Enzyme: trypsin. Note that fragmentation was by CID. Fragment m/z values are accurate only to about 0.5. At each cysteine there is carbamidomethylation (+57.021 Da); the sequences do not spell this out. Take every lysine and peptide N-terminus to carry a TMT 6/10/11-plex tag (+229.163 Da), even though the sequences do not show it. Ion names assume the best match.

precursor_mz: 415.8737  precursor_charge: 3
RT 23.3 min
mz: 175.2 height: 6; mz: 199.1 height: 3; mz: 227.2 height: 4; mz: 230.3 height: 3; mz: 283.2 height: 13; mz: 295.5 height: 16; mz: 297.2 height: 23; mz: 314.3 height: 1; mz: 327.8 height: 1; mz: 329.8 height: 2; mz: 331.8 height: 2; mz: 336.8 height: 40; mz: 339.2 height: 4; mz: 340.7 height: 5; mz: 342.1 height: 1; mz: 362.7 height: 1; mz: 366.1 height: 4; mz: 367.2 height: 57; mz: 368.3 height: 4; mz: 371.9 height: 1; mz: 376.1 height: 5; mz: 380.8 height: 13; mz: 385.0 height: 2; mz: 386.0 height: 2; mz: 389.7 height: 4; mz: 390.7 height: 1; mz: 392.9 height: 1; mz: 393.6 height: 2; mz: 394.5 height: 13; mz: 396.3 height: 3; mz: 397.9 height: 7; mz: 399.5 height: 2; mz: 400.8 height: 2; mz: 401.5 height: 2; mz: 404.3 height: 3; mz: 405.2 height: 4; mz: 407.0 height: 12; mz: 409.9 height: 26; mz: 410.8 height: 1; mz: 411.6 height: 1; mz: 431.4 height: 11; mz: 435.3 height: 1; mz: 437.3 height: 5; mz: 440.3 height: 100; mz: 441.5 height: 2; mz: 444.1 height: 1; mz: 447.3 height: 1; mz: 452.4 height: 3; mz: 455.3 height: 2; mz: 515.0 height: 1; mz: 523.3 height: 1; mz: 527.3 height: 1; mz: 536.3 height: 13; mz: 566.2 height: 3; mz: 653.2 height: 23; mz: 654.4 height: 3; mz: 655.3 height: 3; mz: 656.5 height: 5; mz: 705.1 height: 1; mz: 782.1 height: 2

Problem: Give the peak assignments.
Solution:
ion	m/z
y7++	440.3
b1	367.2
precursor-H2O+++	409.9
y5	653.2
b3++	297.2
b7++	536.3
y7-H2O++	431.4
y1	175.2
y3	437.3
b4++	340.7
b1 M+1	368.3
b5++	405.2
a1	339.2
y4	566.2
y5 M+1	654.4

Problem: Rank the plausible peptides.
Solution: {"HPESEFDR": "very strong"}